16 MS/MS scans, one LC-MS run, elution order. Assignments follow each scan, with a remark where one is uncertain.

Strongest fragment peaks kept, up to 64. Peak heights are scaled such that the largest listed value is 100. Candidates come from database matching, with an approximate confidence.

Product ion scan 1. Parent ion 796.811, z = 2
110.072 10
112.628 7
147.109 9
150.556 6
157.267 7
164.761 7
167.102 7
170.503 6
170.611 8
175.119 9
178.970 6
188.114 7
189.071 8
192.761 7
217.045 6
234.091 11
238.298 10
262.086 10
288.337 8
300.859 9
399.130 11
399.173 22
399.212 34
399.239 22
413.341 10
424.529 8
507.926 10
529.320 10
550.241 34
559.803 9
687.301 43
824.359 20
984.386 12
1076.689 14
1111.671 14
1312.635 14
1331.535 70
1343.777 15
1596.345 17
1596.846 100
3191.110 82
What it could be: {"C(+57.02)TPSYC(+57.02)HHGGTC(+57.02)R": 0.99}
Modifications: carbamidomethylation on C1, carbamidomethylation on C6 and carbamidomethylation on C12 | Chemical formula: C62H93N23O21S3 | Backbone bonds with an ion: 6 of 12
Fragment matches: 175.12: y1 +R, 550.24: y5, 687.30: y6 +H, 824.36: y7 +H, 984.39: y8 +C(+57.02), 1331.54: y11 +PSY, 262.09: b2 +C(+57.02)T, 234.09: a2, 110.07: imm. H

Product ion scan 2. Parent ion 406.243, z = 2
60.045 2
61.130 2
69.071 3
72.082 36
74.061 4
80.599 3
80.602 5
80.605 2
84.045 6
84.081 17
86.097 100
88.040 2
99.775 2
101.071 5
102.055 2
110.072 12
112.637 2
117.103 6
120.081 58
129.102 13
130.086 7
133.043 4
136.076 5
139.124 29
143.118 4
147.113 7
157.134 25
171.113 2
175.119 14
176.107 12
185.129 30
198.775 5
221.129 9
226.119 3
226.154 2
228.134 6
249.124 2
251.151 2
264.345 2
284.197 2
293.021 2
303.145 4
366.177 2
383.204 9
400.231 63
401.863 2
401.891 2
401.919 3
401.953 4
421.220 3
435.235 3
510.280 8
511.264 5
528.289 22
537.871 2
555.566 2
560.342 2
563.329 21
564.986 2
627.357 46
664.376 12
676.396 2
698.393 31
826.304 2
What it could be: {"IAVQPQR": 0.99}
Modifications: none | Chemical formula: C35H62N12O10 | Backbone bonds with an ion: 5 of 6 | Organism: Schistosoma mansoni
Fragment matches: 175.12: y1 +R, 400.23: y3 +PQ, 528.29: y4 +Q, 627.36: y5 +V, 698.39: y6 +A, 185.13: b2 +IA, 284.20: b3 +V, 383.20: y3-NH3, 510.28: y4-H2O, 511.26: y4-NH3, 157.13: a2, 143.12: int. AV-CO, 171.11: int. AV, 226.12: int. QP, 228.13: int. VQ, 72.08: imm. V, 84.05: imm. Q-NH3, 86.10: imm. L/I, 101.07: imm. Q

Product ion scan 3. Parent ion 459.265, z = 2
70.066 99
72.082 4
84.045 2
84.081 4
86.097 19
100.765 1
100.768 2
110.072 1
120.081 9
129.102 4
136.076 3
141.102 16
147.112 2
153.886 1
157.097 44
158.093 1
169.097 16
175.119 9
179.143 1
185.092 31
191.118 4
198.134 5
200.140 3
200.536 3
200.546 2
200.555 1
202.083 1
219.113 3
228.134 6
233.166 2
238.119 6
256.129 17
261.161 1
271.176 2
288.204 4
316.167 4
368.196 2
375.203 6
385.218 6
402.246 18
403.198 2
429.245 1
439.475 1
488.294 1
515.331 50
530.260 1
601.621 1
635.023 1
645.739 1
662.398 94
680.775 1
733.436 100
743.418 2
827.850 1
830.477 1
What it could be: {"SPAFINLR": 0.99}
Modifications: none | Chemical formula: C42H68N12O11 | Backbone bonds with an ion: 6 of 7
Fragment matches: 175.12: y1 +R, 288.20: y2 +L, 402.25: y3 +N, 515.33: y4 +I, 662.40: y5 +F, 733.44: y6 +A, 185.09: b2 +SP, 256.13: b3 +A, 403.20: b4 +F, 158.09: y1-NH3, 271.18: y2-NH3, 385.22: y3-NH3, 238.12: b3-H2O, 157.10: a2, 228.13: a3, 375.20: a4, 141.10: int. PA-CO, 169.10: int. PA, 191.12: int. AF-CO, 219.11: int. AF, 233.17: int. FI-CO, 261.16: int. FI, 316.17: int. PAF, 70.07: imm. P, 86.10: imm. L/I, 120.08: imm. F

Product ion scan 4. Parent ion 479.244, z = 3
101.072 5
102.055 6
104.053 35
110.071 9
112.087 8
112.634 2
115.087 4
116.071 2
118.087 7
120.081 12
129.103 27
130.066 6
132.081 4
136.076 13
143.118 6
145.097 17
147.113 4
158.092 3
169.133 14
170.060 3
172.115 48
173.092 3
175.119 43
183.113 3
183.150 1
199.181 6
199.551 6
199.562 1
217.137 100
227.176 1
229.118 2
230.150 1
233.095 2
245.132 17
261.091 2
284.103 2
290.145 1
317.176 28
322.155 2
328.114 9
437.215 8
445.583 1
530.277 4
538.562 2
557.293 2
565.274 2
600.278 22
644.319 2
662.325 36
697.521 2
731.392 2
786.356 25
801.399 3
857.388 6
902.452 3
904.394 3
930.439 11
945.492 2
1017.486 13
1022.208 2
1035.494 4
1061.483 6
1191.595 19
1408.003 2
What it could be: {"MILMERPFQDR": 0.98}
Modifications: none | Chemical formula: C62H102N18O17S2 | Backbone bonds with an ion: 5 of 10 | Organism: Schistosoma mansoni
Fragment matches: 175.12: y1 +R, 290.15: y2 +D, 565.27: y4 +FQ, 662.33: y5 +P, 1191.60: y9, 245.13: b2 +MI, 158.09: y1-NH3, 644.32: y5-H2O, 801.40: y6-NH3, 930.44: y7-NH3, 1061.48: y8-NH3, 217.14: a2, 199.18: int. IL-CO, 227.18: int. IL, 233.10: int. ME-CO, 261.09: int. ME, 530.28: int. LMER, 101.07: imm. Q, 102.06: imm. E, 104.05: imm. M, 112.09: imm. R-NH3, 120.08: imm. F

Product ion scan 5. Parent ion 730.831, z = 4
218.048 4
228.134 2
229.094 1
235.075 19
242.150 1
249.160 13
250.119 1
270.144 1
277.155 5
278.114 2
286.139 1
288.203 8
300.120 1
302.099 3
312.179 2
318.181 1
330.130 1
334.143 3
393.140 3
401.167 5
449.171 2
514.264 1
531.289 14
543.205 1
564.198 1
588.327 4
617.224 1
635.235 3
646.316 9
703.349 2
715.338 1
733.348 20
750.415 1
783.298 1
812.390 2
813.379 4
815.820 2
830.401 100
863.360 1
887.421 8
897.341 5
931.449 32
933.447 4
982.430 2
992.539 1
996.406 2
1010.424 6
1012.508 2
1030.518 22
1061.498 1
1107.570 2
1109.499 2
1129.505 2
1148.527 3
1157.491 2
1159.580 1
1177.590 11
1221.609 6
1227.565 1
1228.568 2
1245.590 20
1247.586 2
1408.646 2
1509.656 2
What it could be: {"SM(+15.99)VDDAVFC(+57.02)HSHNNLFVTPSDNELR": 0.99}
Modifications: oxidation on M2 and carbamidomethylation on C9 | Chemical formula: C123H186N36O43S2 | Backbone bonds with an ion: 14 of 24
Fragment matches: 288.20: y2 +LR, 531.29: y4 +NE, 646.32: y5 +D, 733.35: y6 +S, 830.40: y7 +P, 931.45: y8 +T, 1030.52: y9 +V, 1177.59: y10 +F, 235.08: b2 +SM(+15.99), 334.14: b3 +V, 449.17: b4 +D, 564.20: b5 +D, 635.24: b6 +A, 815.82: b14²⁺, 514.26: y4-NH3, 715.34: y6-H2O, 812.39: y7-H2O, 813.38: y7-NH3, 1012.51: y9-H2O, 1159.58: y10-H2O, 1227.57: y21-H2O²⁺, 270.14: b3-CH4SO, 617.22: b6-H2O, 863.36: b8-H2O, 228.13: int. NL, 229.09: int. NN, 286.14: int. DAV, 300.12: int. PSD, 302.10: int. DDA, 318.18: int. AVF, 330.13: int. VDD, 401.17: int. VDDA, 543.21: int. PSDNE

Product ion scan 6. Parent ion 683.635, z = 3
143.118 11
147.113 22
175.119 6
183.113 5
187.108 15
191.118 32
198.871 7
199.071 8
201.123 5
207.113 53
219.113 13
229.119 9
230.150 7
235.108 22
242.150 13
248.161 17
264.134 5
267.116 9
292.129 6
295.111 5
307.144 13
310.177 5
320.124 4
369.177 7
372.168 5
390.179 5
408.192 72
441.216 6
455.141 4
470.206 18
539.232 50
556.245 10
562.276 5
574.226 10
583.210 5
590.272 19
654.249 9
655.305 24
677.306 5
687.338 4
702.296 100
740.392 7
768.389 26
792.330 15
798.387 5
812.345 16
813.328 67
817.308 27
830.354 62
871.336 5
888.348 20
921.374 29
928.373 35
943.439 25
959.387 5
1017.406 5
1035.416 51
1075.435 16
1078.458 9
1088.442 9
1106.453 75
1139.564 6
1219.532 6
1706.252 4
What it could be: {"AFSFHSDENALQYMC(+57.02)TK": 0.99}
Modifications: carbamidomethylation on C15 | Chemical formula: C89H129N23O29S2 | Backbone bonds with an ion: 13 of 16 | Organism: Schistosoma mansoni
Fragment matches: 147.11: y1 +K, 248.16: y2 +T, 408.19: y3 +C(+57.02), 539.23: y4 +M, 702.30: y5 +Y, 830.35: y6 +Q, 943.44: y7 +L, 219.11: b2 +AF, 590.27: b5 +SFH, 677.31: b6 +S, 792.33: b7 +D, 921.37: b8 +E, 1035.42: b9 +N, 1106.45: b10 +A, 1219.53: b11 +L, 230.15: y2-H2O, 390.18: y3-H2O, 812.35: y6-H2O, 813.33: y6-NH3, 556.25: y9-NH3²⁺, 1017.41: b9-H2O, 1088.44: b10-H2O, 191.12: a2, 562.28: a5, 1078.46: a10, 207.11: int. FS-CO, 235.11: int. FS, 242.15: int. LQ, 264.13: int. QY-CO, 267.12: int. YM-CO, 292.13: int. QY, 295.11: int. YM, 372.17: int. SFH, 455.14: int. YMC(+57.02)

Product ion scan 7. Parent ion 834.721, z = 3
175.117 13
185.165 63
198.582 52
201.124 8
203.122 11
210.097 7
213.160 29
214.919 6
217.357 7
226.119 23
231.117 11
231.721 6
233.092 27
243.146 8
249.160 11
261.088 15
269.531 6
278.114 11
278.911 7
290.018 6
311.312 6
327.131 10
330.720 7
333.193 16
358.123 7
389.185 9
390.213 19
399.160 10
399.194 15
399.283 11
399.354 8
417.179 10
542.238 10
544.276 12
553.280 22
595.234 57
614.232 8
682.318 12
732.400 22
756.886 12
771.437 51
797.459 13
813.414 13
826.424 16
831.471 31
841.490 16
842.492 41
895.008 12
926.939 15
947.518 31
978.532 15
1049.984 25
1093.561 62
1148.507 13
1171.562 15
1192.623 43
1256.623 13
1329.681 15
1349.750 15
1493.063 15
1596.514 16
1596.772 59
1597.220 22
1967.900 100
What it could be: {"YNKEDGLSDLDRELGDEYGWK": 0.90}
Modifications: none | Chemical formula: C109H160N28O40 | Backbone bonds with an ion: 7 of 20
Fragment matches: 333.19: y2 +WK, 390.21: y3 +G, 553.28: y4 +Y, 682.32: y5 +E, 926.94: y16²⁺, 1967.90: y17 +D, 278.11: b2 +YN, 261.09: b2-NH3, 389.19: b3-NH3

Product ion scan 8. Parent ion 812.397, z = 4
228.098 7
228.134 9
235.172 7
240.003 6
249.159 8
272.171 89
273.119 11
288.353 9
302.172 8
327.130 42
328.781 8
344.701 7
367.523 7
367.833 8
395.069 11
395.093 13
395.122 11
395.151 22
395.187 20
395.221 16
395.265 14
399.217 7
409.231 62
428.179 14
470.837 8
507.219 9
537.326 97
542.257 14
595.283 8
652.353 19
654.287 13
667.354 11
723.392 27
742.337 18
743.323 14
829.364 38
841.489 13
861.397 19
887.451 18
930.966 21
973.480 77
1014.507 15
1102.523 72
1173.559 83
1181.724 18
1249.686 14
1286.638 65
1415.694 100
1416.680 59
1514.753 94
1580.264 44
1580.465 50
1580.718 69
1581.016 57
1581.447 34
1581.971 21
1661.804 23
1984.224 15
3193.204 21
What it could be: {"SITGNSAESITPDNPTFVELAESYADKHPR": 0.90}
Modifications: none | Chemical formula: C140H216N38O51 | Backbone bonds with an ion: 14 of 29 | Organism: Schistosoma mansoni
Fragment matches: 272.17: y2 +PR, 409.23: y3 +H, 537.33: y4 +K, 652.35: y5 +D, 723.39: y6 +A, 973.48: y8 +SY, 1102.52: y9 +E, 1173.56: y10 +A, 1286.64: y11 +L, 1415.69: y12 +E, 1514.75: y13 +V, 1661.80: y14 +F, 1580.26: y29²⁺, 302.17: b3 +SIT, 542.26: b6-H2O, 742.34: b8-H2O, 743.32: b8-NH3, 829.36: b9-H2O, 273.12: int. TGN, 327.13: int. PDN, 428.18: int. TPDN

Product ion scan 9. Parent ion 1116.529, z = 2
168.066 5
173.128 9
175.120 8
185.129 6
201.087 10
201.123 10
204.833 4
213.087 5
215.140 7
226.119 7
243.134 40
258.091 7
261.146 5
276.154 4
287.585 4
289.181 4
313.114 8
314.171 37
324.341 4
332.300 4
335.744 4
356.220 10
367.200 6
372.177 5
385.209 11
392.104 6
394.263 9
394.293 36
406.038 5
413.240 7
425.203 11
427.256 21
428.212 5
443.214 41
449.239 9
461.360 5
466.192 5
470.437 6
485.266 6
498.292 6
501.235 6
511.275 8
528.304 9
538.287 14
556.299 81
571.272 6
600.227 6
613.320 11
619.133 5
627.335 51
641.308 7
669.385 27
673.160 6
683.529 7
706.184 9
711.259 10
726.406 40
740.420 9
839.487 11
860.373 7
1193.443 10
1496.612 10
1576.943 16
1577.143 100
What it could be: {"IEIEAIAVQEESGSQGNESLE": 0.90}
Modifications: none | Chemical formula: C92H150N24O40 | Backbone bonds with an ion: 8 of 20 | Organism: Schistosoma mansoni
Fragment matches: 261.15: y2 +LE, 243.13: b2 +IE, 356.22: b3 +I, 485.27: b4 +E, 556.30: b5 +A, 669.39: b6 +I, 740.42: b7 +A, 839.49: b8 +V, 538.29: b5-H2O, 215.14: a2, 528.30: a5, 314.17: int. IEA, 372.18: int. EIE, 385.21: int. EAIA, 427.26: int. IEAI, 428.21: int. AVQE, 443.21: int. EIEA

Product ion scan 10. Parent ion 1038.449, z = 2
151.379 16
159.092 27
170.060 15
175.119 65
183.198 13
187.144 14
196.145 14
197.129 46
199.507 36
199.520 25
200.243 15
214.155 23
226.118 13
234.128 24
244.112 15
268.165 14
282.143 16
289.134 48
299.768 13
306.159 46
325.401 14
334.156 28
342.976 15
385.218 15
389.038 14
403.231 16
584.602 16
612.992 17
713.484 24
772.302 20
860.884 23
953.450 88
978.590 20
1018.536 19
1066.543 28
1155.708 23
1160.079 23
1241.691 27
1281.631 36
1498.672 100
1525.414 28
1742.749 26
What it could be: {"WFEDGC(+57.02)TNIC(+57.02)YNILDR": 0.90}
Modifications: carbamidomethylation on C6 and carbamidomethylation on C10 | Chemical formula: C90H130N24O29S2 | Backbone bonds with an ion: 7 of 15 | Organism: Schistosoma mansoni
Fragment matches: 175.12: y1 +R, 403.23: y3 +LD, 953.45: y7, 1066.54: y8 +I, 1281.63: y10 +TN, 1498.67: y12 +GC(+57.02), 1742.75: y14 +ED, 334.16: b2 +WF, 385.22: y3-H2O, 306.16: a2, 159.09: imm. W

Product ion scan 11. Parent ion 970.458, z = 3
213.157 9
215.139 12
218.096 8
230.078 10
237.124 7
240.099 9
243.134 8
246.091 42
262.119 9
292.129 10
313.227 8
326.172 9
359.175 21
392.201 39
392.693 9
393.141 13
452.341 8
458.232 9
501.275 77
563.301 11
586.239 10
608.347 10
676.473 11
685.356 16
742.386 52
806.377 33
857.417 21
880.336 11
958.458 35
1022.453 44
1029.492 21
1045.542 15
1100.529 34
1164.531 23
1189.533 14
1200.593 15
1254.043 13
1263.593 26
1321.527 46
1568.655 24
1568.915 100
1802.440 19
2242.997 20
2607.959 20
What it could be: {"NMITGANQMEC(+57.02)AILVVAATDGTM(+15.99)PQTR": 0.90}
Modifications: carbamidomethylation on C11 and oxidation on M23 | Chemical formula: C118H201N35O42S4 | Backbone bonds with an ion: 8 of 26 | Organism: Schistosoma mansoni
Fragment matches: 501.28: y4, 806.38: y7 +GTM(+15.99), 1022.45: y9 +TD, 1164.53: y11 +AA, 1263.59: y12 +V, 246.09: b2 +NM, 359.18: b3 +I, 1321.53: b12, 685.36: y6-CH4SO, 742.39: y7-CH4SO, 958.46: y9-CH4SO, 1029.49: y10-CH4SO, 1100.53: y11-CH4SO, 218.10: a2

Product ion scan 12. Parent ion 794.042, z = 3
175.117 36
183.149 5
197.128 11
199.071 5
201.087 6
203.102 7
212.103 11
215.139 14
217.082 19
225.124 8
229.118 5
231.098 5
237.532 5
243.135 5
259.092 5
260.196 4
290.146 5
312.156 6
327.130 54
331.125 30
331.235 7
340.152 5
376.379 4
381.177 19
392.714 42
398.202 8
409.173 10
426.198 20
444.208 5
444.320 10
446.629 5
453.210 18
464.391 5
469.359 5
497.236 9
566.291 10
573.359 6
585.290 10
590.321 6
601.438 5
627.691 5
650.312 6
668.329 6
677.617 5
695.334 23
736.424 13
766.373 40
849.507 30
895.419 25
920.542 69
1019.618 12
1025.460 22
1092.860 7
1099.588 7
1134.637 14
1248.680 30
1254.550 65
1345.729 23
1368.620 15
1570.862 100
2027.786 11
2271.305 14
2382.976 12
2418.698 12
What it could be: {"(+42.01)-VSENLSNNLITEEEAELYDR": 0.99}
Modifications: acetylation on the N-terminus | Chemical formula: C100H158N26O41 | Backbone bonds with an ion: 10 of 19 | Organism: Schistosoma mansoni
Fragment matches: 175.12: y1 +R, 290.15: y2 +D, 453.21: y3 +Y, 566.29: y4 +L, 695.33: y5 +E, 766.37: y6 +A, 895.42: y7 +E, 1254.55: y10 +TEE, 229.12: b2 +(+42.01)-VS, 585.29: b5 +ENL, 340.15: b3-H2O, 331.13: int. SEN, 444.21: int. SENL

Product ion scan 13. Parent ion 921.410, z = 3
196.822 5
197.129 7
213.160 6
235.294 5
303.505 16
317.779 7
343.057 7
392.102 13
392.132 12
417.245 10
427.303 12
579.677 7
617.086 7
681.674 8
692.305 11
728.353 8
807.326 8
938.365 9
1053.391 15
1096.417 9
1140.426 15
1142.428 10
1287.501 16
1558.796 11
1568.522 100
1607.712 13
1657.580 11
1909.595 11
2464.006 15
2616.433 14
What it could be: {"QLPPEYPC(+57.02)ITIYFSDMDC(+57.02)DLER": 0.90}
Modifications: carbamidomethylation on C8 and carbamidomethylation on C18 | Chemical formula: C121H180N28O40S3 | Backbone bonds with an ion: 8 of 21
Fragment matches: 417.25: y3 +LER, 692.31: y5 +C(+57.02)D, 807.33: y6 +D, 938.37: y7 +M, 1053.39: y8 +D, 1140.43: y9 +S, 1287.50: y10 +F, 728.35: b6

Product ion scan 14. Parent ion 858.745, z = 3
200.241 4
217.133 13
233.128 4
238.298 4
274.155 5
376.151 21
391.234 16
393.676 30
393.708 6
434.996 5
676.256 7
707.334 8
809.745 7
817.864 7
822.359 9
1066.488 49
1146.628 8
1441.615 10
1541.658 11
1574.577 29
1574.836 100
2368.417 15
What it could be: {"GLLNSSLGFPFPYDPFDSNDPFK": 0.60, "something else": 0.40}
Fragment matches: 391.23: y3 +PFK, 707.33: y6 +SND, 822.36: y7 +D, 1066.49: y9 +PF, 1441.62: y12 +PYD, 376.15: int. PYD, 676.26: int. PFDSND

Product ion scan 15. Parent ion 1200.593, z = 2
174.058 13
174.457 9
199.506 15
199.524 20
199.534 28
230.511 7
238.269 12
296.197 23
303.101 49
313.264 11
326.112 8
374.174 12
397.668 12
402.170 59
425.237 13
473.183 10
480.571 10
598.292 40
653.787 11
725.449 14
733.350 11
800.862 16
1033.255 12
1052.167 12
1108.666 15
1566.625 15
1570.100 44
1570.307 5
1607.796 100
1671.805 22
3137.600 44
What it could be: {"(+42.01)-MEVITIPALSDNYM(+15.99)YVVIDR": 0.60, "something else": 0.40}
Fragment matches: 1671.81: y14, 174.06: b1 +(+42.01)-M, 303.10: b2 +E, 402.17: b3 +V, 1607.80: y14-CH4SO, 598.29: b5-H2O, 374.17: a3

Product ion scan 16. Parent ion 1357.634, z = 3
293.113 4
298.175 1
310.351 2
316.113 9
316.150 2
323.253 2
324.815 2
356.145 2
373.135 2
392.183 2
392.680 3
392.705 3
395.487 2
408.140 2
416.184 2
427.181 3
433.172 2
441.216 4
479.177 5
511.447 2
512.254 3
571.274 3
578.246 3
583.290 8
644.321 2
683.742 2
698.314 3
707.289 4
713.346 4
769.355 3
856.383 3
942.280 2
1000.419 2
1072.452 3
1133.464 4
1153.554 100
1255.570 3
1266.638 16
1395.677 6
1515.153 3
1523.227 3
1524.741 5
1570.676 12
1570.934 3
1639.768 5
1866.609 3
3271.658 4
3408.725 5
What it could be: {"ADEYVEPEEAWMQQAIAASLSLDGAEIPVTSADAAYMK": 0.90}
Modifications: none | Chemical formula: C178H272N42O63S2 | Backbone bonds with an ion: 14 of 37 | Organism: Schistosoma mansoni
Fragment matches: 441.22: y3 +YMK, 512.25: y4 +A, 583.29: y5 +A, 698.31: y6 +D, 769.36: y7 +A, 856.38: y8 +S, 1153.55: y11 +PVT, 1266.64: y12 +I, 1395.68: y13 +E, 316.11: b3 +ADE, 479.18: b4 +Y, 578.25: b5 +V, 707.29: b6 +E, 1133.46: b10, 293.11: int. EY, 298.18: int. PVT, 316.15: int. SLD, 356.15: int. EPE, 373.14: int. DGAE, 392.18: int. EYV, 408.14: int. DEY, 427.18: int. PEEA, 571.27: int. PVTSAD

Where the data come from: organism=Schistosoma mansoni. The study maps the proteins of the esophagus and gut of adult Schistosoma mansoni to find vaccine candidates targeted by protective immunity. Dissected esophageal fragments and male heads were compared by shotgun proteomics with the posterior third of the male body, used as a reference proteome for relative quantification. Conditions of this sample: material: esophageal fragment; time: adult, 45 days after mouse infection. The sample was digested using trypsin.